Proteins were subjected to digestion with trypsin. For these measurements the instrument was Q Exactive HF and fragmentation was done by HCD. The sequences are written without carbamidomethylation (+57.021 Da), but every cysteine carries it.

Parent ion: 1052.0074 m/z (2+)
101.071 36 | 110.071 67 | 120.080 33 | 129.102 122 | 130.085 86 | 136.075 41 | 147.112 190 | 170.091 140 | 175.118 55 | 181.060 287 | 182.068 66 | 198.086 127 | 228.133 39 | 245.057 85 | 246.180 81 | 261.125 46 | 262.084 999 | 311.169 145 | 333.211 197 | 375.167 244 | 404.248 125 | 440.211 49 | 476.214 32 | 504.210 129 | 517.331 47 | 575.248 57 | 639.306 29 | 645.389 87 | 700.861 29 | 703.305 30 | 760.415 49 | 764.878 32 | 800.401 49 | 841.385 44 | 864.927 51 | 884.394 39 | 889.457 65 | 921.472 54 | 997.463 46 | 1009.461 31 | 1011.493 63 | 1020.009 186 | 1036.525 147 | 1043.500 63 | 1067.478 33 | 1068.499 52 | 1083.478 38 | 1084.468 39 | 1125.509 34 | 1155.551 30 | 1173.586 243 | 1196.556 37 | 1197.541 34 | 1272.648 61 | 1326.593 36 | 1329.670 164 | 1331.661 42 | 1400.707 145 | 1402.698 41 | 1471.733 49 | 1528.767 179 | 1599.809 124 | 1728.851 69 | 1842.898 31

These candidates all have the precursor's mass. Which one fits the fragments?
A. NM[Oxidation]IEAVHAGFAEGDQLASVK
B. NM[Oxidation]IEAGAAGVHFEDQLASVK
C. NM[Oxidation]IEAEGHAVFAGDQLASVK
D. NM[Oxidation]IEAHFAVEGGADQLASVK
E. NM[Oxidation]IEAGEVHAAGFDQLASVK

Best fit: B
Number of matched b and y ions: 18 for A, 26 for B, 19 for C, 18 for D and 21 for E.

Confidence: confident
Annotation:
b2: 262.084
b3: 375.167
y10: 1173.586
y3: 333.211
y1: 147.112
precursor-CH4SO 2+: 1020.009
y15: 1528.767
y12: 1329.670
y9: 1036.525
b3-CH4SO: 311.169
y13: 1400.707
b4: 504.210
b2-CH4SO: 198.086
y4: 404.248
y16: 1599.809
y1-H2O: 129.102
y6: 645.389
y1-NH3: 130.085
b2-NH3: 245.057
y2: 246.180
y17: 1728.851
immonium H: 110.071
y8: 889.457
precursor-NH3 2+: 1043.500
y11: 1272.648
b5: 575.248
y18 2+: 921.472
y17 2+: 864.927
y16 2+: 800.401
y14: 1471.733
b4-CH4SO: 440.211
y7: 760.415
y5: 517.331
int. M[Oxidation]I: 261.125
b16-H2O 2+: 841.385
int. AGV: 228.133
immonium Q: 101.071
immonium F: 120.080
a4: 476.214
b7: 703.305
b7-CH4SO: 639.306
y13 2+: 700.861